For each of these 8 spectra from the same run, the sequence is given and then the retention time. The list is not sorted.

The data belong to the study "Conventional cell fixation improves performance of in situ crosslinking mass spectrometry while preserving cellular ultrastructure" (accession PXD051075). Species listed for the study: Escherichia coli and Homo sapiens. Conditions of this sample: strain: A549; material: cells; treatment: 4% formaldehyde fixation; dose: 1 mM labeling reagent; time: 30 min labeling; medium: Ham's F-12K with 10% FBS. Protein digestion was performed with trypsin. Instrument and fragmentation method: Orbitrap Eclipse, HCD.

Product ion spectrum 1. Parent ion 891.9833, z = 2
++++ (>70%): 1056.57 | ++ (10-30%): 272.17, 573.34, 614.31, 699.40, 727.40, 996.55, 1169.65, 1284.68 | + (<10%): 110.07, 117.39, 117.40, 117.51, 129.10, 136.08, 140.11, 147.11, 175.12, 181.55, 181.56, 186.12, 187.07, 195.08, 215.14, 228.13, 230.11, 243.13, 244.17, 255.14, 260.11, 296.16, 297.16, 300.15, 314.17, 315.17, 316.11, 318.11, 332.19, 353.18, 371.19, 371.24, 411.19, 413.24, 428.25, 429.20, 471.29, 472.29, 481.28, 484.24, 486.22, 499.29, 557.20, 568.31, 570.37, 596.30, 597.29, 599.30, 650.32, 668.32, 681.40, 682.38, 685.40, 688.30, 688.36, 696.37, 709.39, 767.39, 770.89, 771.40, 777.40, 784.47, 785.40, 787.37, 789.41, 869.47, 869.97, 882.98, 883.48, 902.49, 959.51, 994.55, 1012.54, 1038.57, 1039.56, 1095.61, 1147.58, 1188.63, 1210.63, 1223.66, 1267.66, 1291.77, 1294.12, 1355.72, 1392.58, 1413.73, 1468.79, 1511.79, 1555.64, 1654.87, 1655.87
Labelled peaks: 175.12 y1, 186.12 b2, 187.07 int GE, 215.14 int LT, 255.14 y2-NH3, 272.17 y2, 296.16 int EK(+56.03)-H2O, 297.16 b3-H2O, 300.15 int K(+56.03)D, 314.17 int EK(+56.03), 315.17 b3, 353.18 int GEK(+56.03)-H2O, 371.19 int GEK(+56.03), 371.24 y3, 411.19 int EK(+56.03)D-H2O, 413.24 int K(+56.03)DI, 429.20 int EK(+56.03)D, 471.29 a4, 472.29 y4, 481.28 b4-H2O, 484.24 int PGLTD, 486.22 int GEK(+56.03)D, 499.29 b4, 573.34 y5, 596.30 b5-H2O, 597.29 b5-NH3, 614.31 b5, 688.36 y6, 699.40 a6, 709.39 b6-H2O, 727.40 b6, 771.40 y7-H2O, 789.41 y7, 882.98 precursor-H2O++, 883.48 precursor-NH3++, 902.49 y8, 959.51 y9, 994.55 b9, 1038.57 y10-H2O, 1039.56 y10-H2O isotope, 1056.57 y10, 1095.61 b10, 1169.65 y11, 1210.63 b11, 1267.66 y12-NH3, 1284.68 y12, 1468.79 y13, 1511.79 b14, 1654.87 y15, 1655.87 y15 isotope
Best candidate: KGEK(+56.03)DIPGLTDTTVPR
Match probability: 90%
Retention time: 93.0 min

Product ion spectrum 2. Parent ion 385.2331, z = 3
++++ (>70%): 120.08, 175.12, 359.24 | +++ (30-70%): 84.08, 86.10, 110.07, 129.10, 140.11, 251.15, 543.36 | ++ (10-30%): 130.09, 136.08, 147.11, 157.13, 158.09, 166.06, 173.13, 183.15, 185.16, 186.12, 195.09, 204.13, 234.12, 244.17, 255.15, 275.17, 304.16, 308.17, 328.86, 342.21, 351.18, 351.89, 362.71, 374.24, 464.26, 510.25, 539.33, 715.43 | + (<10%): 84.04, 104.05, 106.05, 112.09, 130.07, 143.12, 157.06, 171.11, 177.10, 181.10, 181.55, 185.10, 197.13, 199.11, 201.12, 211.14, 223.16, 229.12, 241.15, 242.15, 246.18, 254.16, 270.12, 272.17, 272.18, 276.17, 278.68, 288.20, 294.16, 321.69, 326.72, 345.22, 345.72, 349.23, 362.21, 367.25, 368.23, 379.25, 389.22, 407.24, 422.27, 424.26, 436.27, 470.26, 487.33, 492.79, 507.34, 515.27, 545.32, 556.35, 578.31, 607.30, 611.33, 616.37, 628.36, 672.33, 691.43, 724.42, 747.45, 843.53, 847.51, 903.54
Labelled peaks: 86.10 imm L/I, 110.07 imm H, 112.09 imm R-NH3, 120.08 imm F, 158.09 y1-NH3, 175.12 y1, 223.16 a2, 251.15 b2, 272.18 y3++, 294.16 int HGV, 308.17 b3, 342.21 y2-NH3, 345.72 y4++, 351.18 int HGVG, 359.24 y2, 379.25 a4, 389.22 int GFK(+56.03), 407.24 b4, 436.27 a5, 464.26 b5, 543.36 y3, 611.33 b6, 747.45 y5, 903.54 y7
Best candidate: IHGVGFK(+56.03)K(+56.03)R
Match probability: 90%
Retention time: 54.1 min

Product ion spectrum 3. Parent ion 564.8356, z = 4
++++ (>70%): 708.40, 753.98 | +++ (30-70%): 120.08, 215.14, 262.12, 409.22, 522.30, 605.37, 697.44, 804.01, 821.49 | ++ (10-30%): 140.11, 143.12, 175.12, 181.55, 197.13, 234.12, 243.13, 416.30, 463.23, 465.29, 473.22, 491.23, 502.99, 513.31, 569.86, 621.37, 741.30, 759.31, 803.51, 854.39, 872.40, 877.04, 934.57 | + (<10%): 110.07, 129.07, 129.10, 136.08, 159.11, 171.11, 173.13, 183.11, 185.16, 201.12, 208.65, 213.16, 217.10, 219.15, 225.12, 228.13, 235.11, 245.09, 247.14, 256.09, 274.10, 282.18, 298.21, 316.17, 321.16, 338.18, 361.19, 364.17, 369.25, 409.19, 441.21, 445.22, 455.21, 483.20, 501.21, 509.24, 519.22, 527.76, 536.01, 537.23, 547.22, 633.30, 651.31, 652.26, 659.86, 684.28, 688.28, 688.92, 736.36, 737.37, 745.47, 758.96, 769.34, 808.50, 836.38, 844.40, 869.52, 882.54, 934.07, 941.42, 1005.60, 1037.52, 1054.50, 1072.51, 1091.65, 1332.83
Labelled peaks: 120.08 imm F, 175.12 y1, 185.16 int VL-CO, 208.65 y3++, 213.16 int VL, 215.14 a2, 219.15 int FV-CO, 225.12 b2-H2O, 234.12 int FN-CO, 243.13 b2, 247.14 int FV, 262.12 int FN, 298.21 int LK(+56.03), 361.19 int NFV, 369.25 int LK(+56.03)A, 409.19 int FNF, 416.30 y3, 465.29 y11+++, 502.99 y12+++, 513.31 y8++, 536.01 y13+++, 569.86 y9++, 605.37 y10++, 633.30 b5-H2O, 651.31 b5, 688.92 y11-NH3++, 697.44 y11++, 745.47 y12-NH3++, 753.98 y12++, 803.51 y13++, 804.01 y13++ isotope, 869.52 y7, 877.04 y14++, 934.07 y15++, 934.57 y15++ isotope
Best candidate: EIFNFVLK(+56.03)AIRPQIDLKR
Match probability: 90%
Retention time: 164.2 min

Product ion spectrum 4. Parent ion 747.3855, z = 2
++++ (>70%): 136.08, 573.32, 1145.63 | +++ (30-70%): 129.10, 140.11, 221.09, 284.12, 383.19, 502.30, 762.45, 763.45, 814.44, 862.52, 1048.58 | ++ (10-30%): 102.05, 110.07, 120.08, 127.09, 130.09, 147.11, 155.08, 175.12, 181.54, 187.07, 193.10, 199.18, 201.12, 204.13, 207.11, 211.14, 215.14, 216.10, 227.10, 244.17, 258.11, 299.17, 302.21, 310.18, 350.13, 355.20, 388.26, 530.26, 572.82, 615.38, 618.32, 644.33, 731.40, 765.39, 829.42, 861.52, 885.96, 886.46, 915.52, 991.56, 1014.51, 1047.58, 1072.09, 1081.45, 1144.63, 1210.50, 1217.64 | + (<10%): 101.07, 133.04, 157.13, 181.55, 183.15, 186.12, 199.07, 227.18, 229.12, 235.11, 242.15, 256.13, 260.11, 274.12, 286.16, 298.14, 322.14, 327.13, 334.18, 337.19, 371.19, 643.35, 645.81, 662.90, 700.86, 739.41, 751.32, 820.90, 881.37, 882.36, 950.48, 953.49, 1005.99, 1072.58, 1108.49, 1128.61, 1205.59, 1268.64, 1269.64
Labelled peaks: 102.05 imm E, 120.08 imm F, 129.10 y1-H2O, 130.09 y1-NH3, 136.08 imm Y, 147.11 y1, 186.12 y2-H2O, 193.10 a2, 204.13 y2, 221.09 b2, 284.12 int GEP, 322.14 a3, 350.13 b3, 383.19 int PGEV, 388.26 y3, 502.30 y4, 530.26 int PGEVF, 572.82 y10++, 615.38 y5, 643.35 int PGEVFI, 762.45 y6, 861.52 y7, 1047.58 y9, 1144.63 y10
Best candidate: YGEPGEVFINK(+56.03)GK
Match probability: 90%
Retention time: 101.8 min

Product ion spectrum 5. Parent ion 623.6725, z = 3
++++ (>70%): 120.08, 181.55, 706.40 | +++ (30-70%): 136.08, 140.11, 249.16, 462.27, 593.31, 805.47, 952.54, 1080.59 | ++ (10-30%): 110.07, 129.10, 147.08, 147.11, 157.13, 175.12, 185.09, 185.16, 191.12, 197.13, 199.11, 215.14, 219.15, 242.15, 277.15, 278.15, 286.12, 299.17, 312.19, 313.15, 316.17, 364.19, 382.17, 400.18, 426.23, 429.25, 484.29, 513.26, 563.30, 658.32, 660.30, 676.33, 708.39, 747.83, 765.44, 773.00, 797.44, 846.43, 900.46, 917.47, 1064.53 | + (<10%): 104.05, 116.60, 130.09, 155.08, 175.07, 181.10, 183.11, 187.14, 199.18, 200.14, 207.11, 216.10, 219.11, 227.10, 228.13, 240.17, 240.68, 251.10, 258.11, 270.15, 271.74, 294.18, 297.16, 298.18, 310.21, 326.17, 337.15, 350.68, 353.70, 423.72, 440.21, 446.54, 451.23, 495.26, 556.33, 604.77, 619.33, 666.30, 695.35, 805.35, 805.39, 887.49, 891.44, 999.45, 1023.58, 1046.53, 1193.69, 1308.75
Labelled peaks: 104.05 imm M, 120.08 imm F, 129.10 y1-H2O, 130.09 y1-NH3, 136.08 imm Y, 147.11 y1, 185.09 int SP, 191.12 int AF-CO, 216.10 int SQ, 219.11 int AF, 242.15 int QI, 249.16 a2, 251.10 int YS, 277.15 b2, 278.15 y2, 297.16 y4++, 299.17 int QIG, 313.15 int PSQ, 316.17 int MK(+56.03), 353.70 y5++, 364.19 b3, 400.18 int SPSQ, 426.23 int PSQI, 429.25 int LMK(+56.03), 462.27 y3, 593.31 y4, 658.32 b6-H2O, 676.33 b6, 706.40 y5, 805.47 y6, 846.43 b8, 917.47 b9, 952.54 y7, 1023.58 y8, 1046.53 b10-H2O, 1064.53 b10, 1080.59 y9, 1193.69 y10
Best candidate: LYSPSQIGAFVLMK(+56.03)MK
Match probability: 90%
Retention time: 195.7 min

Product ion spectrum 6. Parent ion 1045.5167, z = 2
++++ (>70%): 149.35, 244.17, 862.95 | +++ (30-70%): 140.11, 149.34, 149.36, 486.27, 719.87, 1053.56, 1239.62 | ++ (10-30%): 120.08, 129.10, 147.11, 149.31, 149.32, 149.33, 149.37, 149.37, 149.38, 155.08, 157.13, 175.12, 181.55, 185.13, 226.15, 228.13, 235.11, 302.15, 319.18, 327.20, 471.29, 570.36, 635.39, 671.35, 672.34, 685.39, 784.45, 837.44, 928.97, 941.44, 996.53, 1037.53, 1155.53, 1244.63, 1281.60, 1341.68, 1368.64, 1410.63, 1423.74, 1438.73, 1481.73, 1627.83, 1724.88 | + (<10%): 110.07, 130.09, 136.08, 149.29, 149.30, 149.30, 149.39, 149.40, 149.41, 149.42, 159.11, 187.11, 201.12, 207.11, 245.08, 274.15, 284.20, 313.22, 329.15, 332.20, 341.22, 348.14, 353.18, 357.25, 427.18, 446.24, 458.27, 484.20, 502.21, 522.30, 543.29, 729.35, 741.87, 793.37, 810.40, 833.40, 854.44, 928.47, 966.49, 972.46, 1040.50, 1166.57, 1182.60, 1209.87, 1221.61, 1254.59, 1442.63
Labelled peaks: 120.08 imm F, 129.10 y1-H2O, 130.09 y1-NH3, 147.11 y1, 207.11 a2, 226.15 y2-H2O, 235.11 b2, 244.17 y2, 302.15 int PGF, 327.20 int VNL, 329.15 int DVN, 348.14 b3-H2O, 357.25 y3, 427.18 int PDVD, 446.24 int GFK(+56.03)G, 471.29 y4, 486.27 int PGFK(+56.03), 502.21 b5-H2O, 543.29 int PGFK(+56.03)G, 570.36 y5, 672.34 int PGFK(+56.03)GE, 685.39 y6, 784.45 y7, 833.40 b7-H2O, 854.44 y16-NH3++, 862.95 y16++, 928.47 y17++, 928.97 y17++ isotope, 972.46 b18++, 996.53 y9, 1053.56 y10, 1182.60 y11, 1221.61 y12-H2O, 1239.62 y12, 1423.74 y13, 1627.83 y15, 1724.88 y16
Best candidate: FSMPGFK(+56.03)GEGPDVDVNLPK
Match probability: 90%
Retention time: 153.9 min

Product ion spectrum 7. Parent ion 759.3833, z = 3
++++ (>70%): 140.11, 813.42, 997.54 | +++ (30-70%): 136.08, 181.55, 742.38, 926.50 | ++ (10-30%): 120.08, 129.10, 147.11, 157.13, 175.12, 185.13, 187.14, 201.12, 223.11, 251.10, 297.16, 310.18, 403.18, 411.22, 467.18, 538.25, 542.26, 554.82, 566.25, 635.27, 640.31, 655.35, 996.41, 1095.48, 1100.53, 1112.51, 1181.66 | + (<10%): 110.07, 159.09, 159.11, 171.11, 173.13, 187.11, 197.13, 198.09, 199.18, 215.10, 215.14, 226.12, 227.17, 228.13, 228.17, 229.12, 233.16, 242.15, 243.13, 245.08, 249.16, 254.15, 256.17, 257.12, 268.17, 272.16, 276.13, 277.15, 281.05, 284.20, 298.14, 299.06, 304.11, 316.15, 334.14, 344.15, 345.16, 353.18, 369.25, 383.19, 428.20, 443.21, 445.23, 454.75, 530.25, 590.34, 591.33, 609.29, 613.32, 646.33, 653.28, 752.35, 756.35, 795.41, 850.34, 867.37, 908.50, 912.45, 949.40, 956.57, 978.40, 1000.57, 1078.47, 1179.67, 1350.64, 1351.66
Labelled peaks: 129.10 y1-H2O, 136.08 imm Y, 147.11 y1, 157.13 int AL-CO, 159.11 int VS-CO, 173.13 int SL-CO, 185.13 int AL, 187.11 int VS, 201.12 int SL, 215.10 int DV, 223.11 a2, 228.17 int K(+56.03)A-CO, 229.12 int EV, 245.08 int DE, 251.10 b2, 254.15 int LAS-H2O, 256.17 int K(+56.03)A, 272.16 int LAS, 284.20 int VK(+56.03), 298.14 int TDV-H2O, 304.11 int STD, 310.18 y2, 316.15 int TDV, 334.14 b3-H2O, 344.15 int VDE, 369.25 int K(+56.03)AL, 403.18 int STDV, 411.22 y3, 443.21 int VDEV, 467.18 b4, 538.25 a5, 542.26 y4, 566.25 b5, 591.33 y10++, 635.27 b6-H2O, 640.31 b11++, 653.28 b6, 655.35 y5, 742.38 y6, 752.35 b7, 795.41 y7-H2O, 813.42 y7, 867.37 b8, 908.50 y8-H2O, 926.50 y8, 978.40 b9-H2O, 996.41 b9, 997.54 y9, 1095.48 b10, 1181.66 y10, 1350.64 b12
Best candidate: YSTDVSVDEVK(+56.03)ALASLMTYK
Match probability: 90%
Retention time: 201.2 min

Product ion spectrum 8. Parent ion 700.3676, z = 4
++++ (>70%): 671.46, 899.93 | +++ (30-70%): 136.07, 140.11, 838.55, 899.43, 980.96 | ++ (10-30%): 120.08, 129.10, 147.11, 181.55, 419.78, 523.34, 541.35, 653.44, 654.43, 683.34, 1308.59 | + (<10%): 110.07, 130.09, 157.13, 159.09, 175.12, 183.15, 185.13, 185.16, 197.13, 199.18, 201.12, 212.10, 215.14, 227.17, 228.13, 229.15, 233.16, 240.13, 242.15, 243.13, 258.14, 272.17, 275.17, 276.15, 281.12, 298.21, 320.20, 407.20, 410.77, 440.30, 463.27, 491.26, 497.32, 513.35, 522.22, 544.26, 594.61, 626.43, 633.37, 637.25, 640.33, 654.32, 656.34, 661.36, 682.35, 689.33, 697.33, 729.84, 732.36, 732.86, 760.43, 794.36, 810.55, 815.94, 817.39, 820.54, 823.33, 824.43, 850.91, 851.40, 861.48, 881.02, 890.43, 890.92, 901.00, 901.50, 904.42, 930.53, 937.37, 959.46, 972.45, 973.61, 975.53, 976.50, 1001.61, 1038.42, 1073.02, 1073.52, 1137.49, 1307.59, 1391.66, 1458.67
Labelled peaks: 110.07 imm H, 129.10 y1-H2O, 130.09 y1-NH3, 136.07 imm Y, 147.11 y1, 159.09 imm W, 258.14 y2-H2O, 276.15 y2, 407.20 y3, 410.77 b7-H2O++, 419.78 b7++, 440.30 b4, 513.35 a5, 522.22 y4, 523.34 b5-H2O, 541.35 b5, 626.43 a6, 637.25 y5, 654.43 b6, 729.84 y12++, 794.36 y13++, 810.55 a7, 820.54 b7-H2O, 823.33 y6, 838.55 b7, 850.91 y14++, 851.40 y14++ isotope, 881.02 b15++, 890.43 y15-H2O++, 890.92 y15-NH3++, 899.43 y15++, 899.93 y15++ isotope, 937.37 y7, 972.45 y16-NH3++, 973.61 a8, 980.96 y16++, 1001.61 b8, 1038.42 y8, 1073.02 y17++, 1073.52 y17++ isotope, 1458.67 y12
Best candidate: RGILTLK(+56.03)YPIEHGIITNWDDMEK
Match probability: 90%
Retention time: 157.6 min